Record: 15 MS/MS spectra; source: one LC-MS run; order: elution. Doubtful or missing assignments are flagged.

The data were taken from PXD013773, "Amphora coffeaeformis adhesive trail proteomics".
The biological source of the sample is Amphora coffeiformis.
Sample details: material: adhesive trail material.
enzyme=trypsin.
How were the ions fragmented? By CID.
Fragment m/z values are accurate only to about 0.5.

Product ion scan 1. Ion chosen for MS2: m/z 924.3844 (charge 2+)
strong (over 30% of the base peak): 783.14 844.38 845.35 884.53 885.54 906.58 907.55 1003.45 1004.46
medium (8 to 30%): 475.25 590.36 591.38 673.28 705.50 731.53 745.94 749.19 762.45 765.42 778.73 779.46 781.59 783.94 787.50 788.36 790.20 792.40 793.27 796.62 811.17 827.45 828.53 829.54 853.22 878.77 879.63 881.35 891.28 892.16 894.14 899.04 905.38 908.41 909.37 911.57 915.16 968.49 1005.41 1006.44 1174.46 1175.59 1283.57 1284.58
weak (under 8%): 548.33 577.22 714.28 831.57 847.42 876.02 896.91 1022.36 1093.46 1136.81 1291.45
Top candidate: C[Carbamidomethyl]LGNNN[Deamidated]GNPNSDDNSVR (confidence 55%); else C[Carbamidomethyl]LGN[Deamidated]NNGNPNSDDNSVR (confidence 20%); else C[Carbamidomethyl]LGNN[Deamidated]NGNPNSDDNSVR (confidence 20%)
Too few site-determining ions to place the modification firmly.
Peaks accounted for, assuming the first:
y4	475.25
y5 +D	590.36
y6 +D	705.50
y7 +S	792.40
y8 +N	906.58
y9 +P	1003.45
y11 +GN	1174.46
y16++	844.38
b7-NH3	714.28
b8-H2O	827.45
y11 13C	1175.59

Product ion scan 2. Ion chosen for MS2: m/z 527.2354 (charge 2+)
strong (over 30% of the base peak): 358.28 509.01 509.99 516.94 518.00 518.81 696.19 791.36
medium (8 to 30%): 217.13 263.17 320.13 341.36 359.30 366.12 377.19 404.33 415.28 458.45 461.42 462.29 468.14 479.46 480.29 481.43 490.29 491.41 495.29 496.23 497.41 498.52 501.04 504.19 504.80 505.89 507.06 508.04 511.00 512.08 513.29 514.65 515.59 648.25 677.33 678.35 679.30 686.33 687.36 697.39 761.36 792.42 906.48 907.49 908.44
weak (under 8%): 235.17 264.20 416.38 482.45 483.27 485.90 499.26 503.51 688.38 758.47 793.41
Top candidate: FDNFD[Carbamidomethyl]PNK (confidence 75%); else something else (confidence 25%)
Peaks accounted for:
y3 +PNK	358.28
y5 +FD[Carbamidomethyl]	677.33
y6 +N	791.36
y7 +D	906.48
b2 +FD	263.17
b3 +N	377.19
b5 +FD[Carbamidomethyl]	696.19
b7 +PN	907.49
b5-NH3	679.30
a2	235.17
precursor-H2O++	518.00
y3 13C	359.30
y5 13C	678.35
y6 13C	792.42

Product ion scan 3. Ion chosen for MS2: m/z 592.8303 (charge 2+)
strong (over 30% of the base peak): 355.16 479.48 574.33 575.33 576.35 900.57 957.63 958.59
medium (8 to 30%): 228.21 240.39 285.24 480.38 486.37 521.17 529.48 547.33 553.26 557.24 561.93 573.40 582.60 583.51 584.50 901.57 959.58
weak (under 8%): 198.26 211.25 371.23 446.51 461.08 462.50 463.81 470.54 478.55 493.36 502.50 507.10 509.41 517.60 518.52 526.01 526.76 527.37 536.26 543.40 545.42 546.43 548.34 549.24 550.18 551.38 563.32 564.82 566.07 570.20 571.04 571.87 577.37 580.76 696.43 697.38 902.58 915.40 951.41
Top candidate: not identified

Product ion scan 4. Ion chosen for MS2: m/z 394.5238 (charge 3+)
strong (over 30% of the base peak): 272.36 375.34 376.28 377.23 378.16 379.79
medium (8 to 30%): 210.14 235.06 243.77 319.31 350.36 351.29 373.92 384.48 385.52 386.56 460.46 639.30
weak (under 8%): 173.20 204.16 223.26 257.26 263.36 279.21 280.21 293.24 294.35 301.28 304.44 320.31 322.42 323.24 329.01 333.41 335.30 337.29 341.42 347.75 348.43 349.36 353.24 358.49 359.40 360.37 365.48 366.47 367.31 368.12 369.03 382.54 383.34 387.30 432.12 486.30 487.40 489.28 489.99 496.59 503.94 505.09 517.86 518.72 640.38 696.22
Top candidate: no peptide assigned

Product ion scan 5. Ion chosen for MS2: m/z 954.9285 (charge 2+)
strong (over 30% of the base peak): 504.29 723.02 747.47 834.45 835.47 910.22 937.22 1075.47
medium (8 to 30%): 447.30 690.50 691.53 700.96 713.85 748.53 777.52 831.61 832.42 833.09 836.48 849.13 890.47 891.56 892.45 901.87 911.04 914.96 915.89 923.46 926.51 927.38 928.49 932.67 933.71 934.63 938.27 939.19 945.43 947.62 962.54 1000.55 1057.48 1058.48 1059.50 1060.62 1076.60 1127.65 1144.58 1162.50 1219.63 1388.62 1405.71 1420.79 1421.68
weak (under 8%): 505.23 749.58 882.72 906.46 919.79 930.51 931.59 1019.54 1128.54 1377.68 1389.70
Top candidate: [Carbamidomethyl]-IGAWEEFGQSGWGQDGK (confidence 30%); else something else (confidence 70%)
Peaks accounted for:
y4	447.30
y5 +G	504.29
y6 +W	690.50
y7 +G	747.47
y8 +S	834.45
y9 +Q	962.54
y10 +G	1019.54
b7	890.47
b8 +G	947.62
b9 +Q	1075.47
b10 +S	1162.50
b11 +G	1219.63
b12 +W	1405.71
b8-NH3	930.51
b9-H2O	1057.48
b10-H2O	1144.58
b12-NH3	1388.62
a12	1377.68
y5 13C	505.23
y6 13C	691.53
y7 13C	748.53
y8 13C	835.47
b9 13C	1076.60
b12-NH3 13C	1389.70

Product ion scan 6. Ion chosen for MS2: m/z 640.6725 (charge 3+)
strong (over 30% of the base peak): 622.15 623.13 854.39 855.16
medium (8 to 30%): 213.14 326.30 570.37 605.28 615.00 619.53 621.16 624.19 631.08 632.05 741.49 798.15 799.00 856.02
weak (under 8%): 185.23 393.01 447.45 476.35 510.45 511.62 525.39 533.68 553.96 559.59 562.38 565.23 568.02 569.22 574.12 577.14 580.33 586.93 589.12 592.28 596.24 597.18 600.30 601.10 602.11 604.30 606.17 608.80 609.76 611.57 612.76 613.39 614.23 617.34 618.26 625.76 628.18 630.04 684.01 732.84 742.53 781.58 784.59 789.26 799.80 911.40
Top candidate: VLIIDENGPGKPPDDNVK (confidence 99%)
Chemical formula: C84H138N22O29 | Stretches of unproven order: V1-L2, G8-P12, P13-K18
Peaks accounted for:
y11++	562.38
y12++ +N	619.53
y13++ +E	684.01
y14++ +D	741.49
y15++ +I	798.15
y16+++ +I	570.37
b2 +VL	213.14
b3 +I	326.30
b12++	617.34
a2	185.23
b8 or y16++	854.39

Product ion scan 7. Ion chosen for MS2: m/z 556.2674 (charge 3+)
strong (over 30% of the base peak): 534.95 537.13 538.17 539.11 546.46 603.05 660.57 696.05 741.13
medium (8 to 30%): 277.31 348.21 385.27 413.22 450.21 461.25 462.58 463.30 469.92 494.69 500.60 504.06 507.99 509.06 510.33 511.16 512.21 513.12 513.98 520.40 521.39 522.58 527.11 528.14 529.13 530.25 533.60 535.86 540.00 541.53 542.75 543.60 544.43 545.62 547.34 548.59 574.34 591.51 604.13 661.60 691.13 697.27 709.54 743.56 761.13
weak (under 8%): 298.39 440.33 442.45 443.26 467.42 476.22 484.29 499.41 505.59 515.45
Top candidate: unknown

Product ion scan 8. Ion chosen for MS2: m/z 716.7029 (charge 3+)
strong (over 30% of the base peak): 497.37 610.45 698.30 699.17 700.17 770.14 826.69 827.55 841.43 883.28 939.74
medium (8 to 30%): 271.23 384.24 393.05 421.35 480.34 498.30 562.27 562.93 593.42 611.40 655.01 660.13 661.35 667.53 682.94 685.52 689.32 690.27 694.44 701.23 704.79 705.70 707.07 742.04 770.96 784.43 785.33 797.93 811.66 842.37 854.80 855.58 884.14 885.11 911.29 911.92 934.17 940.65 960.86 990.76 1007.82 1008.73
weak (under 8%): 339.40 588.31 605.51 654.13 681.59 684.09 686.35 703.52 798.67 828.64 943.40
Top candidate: GNVLIID[Carbamidomethyl]ENGPGKPPDDNVK (confidence 15%); else GNVLIIDENGPGKPPD[Carbamidomethyl]DNVK (confidence 5%); else GNVLIIDENGPGKPPDD[Carbamidomethyl]NVK (confidence 5%); else GNVLIIDE[Carbamidomethyl]NGPGKPPDDNVK (confidence 5%); else something else (confidence 70%)
Too few site-determining ions to place the modification firmly.
Peaks accounted for, assuming the first:
y7	784.43
y11++	562.27
y14++ +D[Carbamidomethyl]EN	770.14
y15++ +I	826.69
y16++ +I	883.28
y17++ +L	939.74
b3 +GNV	271.23
b4 +L	384.24
b5 +I	497.37
b6 +I	610.45
b13++	682.94
b5-NH3	480.34
b6-NH3	593.42
b5 13C	498.30
b6 13C	611.40
y7 13C	785.33

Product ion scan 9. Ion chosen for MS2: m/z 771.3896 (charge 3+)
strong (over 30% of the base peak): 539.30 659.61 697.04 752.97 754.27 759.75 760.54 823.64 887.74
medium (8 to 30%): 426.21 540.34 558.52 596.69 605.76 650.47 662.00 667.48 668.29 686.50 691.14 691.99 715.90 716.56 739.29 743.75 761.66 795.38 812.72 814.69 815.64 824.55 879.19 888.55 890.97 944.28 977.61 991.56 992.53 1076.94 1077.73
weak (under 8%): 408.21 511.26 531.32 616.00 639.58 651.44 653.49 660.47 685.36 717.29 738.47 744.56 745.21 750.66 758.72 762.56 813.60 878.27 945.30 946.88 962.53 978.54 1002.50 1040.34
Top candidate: QISN[Ammonia-loss]LQQSISDAEQRGENALK (confidence 50%); else Q[Ammonia-loss]ISNLQQSISDAEQRGENALK (confidence 15%); else QISNLQ[Ammonia-loss]QSISDAEQRGENALK (confidence 10%); else something else (confidence 25%)
Too few site-determining ions to place the modification firmly.
Peaks accounted for, assuming the first:
y10++	558.52
y11++ +D	616.00
y12++ +S	659.61
y13++ +I	715.90
y14++ +S	759.75
y15++ +Q	823.64
y16++ +Q	887.74
y17++ +L	944.28
b4	426.21
b5 +L	539.30
b6 +Q	667.48
b7 +Q	795.38
b18++	991.56
b4-H2O	408.21
b9-H2O	977.61
b14-H2O++	754.27
y12-H2O++ or b6-NH3	650.47
b5 13C	540.34

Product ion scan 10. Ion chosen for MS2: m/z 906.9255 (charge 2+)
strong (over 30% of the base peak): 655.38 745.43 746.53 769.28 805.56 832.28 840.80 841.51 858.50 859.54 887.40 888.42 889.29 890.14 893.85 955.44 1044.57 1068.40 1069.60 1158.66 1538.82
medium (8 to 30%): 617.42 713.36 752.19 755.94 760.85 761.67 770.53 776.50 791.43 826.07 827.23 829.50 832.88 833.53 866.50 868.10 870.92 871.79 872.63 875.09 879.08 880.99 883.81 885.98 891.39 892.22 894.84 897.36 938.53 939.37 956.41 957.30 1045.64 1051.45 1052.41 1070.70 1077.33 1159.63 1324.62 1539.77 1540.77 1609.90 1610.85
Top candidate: not identified

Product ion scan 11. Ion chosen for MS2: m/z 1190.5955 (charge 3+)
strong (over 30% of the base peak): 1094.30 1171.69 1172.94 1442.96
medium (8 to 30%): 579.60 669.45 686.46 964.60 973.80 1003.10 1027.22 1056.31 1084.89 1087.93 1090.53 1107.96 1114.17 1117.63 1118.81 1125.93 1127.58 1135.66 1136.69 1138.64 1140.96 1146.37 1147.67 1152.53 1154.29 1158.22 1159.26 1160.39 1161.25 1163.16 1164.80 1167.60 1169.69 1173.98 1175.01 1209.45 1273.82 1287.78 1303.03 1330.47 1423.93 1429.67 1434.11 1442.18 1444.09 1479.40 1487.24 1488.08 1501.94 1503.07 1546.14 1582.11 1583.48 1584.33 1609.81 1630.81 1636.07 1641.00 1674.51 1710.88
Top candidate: unknown

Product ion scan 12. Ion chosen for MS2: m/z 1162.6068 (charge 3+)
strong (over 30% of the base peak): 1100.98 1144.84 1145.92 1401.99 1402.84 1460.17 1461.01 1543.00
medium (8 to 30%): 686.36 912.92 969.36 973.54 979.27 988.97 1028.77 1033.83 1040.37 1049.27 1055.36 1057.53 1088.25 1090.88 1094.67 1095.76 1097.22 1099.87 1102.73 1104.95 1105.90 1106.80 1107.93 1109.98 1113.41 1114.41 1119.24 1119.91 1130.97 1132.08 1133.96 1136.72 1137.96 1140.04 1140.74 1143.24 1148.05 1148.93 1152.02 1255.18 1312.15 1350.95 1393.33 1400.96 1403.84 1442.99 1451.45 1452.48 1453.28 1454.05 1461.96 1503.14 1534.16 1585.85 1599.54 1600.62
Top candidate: unknown

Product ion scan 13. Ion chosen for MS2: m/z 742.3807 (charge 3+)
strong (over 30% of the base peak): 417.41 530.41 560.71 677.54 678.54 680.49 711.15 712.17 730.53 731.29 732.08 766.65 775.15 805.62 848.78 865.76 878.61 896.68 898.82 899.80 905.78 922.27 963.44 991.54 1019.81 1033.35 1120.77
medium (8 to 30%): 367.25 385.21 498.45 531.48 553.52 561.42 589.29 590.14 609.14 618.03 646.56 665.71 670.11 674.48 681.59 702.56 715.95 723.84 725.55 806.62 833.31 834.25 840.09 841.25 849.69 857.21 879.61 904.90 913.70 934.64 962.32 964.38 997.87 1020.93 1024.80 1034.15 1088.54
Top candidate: LE[Carbamidomethyl]GHKAQIQTTWTAWNQR (confidence 15%); else LEGH[Carbamidomethyl]KAQIQTTWTAWNQR (confidence 10%); else [Carbamidomethyl]-LEGHKAQIQTTWTAWNQR (confidence 5%); else something else (confidence 70%)
Too few site-determining ions to place the modification firmly.
Peaks accounted for, assuming the first:
y3 +NQR	417.41
y5 +AW	674.48
y6 +T	775.15
y10++	646.56
y16++	963.44
b8	934.64
b15++	904.90
b16++ +N	962.32

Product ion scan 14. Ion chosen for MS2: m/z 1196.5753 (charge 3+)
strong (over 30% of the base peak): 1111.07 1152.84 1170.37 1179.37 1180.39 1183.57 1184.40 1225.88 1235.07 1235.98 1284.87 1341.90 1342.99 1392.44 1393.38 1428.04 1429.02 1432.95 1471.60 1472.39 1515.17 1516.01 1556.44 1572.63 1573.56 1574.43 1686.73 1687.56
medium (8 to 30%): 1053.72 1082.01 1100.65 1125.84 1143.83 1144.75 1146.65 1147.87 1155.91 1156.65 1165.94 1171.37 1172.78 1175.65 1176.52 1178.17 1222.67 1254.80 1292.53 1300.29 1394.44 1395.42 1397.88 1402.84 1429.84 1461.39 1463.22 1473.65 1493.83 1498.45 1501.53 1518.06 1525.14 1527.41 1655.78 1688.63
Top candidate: TIDIDSSATDVTFIFDFLSVDSM[Oxidation]ADDQ[Deamidated]KVFAR via the M+1 peak (confidence 60%); else something else (confidence 40%)
Peaks accounted for:
y19++	1111.07
y20++ +F	1184.40
y21++ +T	1235.07
y22++ +V	1284.87
y25++ +ATD	1428.04
y26++ +S	1471.60
y27++ +S	1515.17
y28++ +D	1572.63
y30++ +DI	1686.73

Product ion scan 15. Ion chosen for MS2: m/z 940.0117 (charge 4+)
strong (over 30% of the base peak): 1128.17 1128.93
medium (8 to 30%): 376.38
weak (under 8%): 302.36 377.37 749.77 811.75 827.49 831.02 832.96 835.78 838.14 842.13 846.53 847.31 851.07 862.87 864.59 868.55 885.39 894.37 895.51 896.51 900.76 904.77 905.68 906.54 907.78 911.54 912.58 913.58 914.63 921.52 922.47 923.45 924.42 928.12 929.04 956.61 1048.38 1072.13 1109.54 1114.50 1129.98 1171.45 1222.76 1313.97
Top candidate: ALWIDLLSPVHC[Carbamidomethyl]LLVLASTLKVSYQNKPNSTM[Oxidation]K via the M+1 peak (confidence 60%); else something else (confidence 40%)
Peaks accounted for:
y16++	921.52
b8-NH3	895.51
b8-NH3 13C	896.51